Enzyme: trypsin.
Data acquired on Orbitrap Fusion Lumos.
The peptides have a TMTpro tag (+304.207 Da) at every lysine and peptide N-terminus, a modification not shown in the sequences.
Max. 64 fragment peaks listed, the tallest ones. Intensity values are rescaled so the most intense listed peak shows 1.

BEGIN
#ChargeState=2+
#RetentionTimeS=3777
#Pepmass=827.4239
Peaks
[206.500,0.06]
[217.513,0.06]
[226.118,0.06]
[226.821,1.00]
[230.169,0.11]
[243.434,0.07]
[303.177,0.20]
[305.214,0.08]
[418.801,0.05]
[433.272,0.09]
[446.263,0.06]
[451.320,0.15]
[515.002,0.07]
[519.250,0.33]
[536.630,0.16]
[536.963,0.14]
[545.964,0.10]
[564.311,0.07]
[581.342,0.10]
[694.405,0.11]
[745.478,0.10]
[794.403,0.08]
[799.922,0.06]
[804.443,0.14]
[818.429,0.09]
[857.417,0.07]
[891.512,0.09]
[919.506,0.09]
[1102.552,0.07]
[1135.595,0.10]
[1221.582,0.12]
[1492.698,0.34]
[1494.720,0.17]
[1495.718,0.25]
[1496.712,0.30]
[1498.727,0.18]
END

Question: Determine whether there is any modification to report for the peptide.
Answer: Negative.

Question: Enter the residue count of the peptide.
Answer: 11 amino acid residues.

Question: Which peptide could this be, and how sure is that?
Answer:
1) QMTELLDSEQR: almost certain

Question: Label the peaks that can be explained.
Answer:
mz,ion
303.177,y2
305.214,intact tag
433.272,b1
519.250,y4
564.311,b2
794.403,b4
1135.595,b7
1221.582,y10

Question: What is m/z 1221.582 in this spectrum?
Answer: The annotation at m/z 1221.582 is y10, which stands for the last 10 residues (MTELLDSEQR), charge 1+.

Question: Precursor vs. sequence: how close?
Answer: Expected m/z 827.4255; deviation -1.9 ppm.

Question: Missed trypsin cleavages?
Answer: It has none.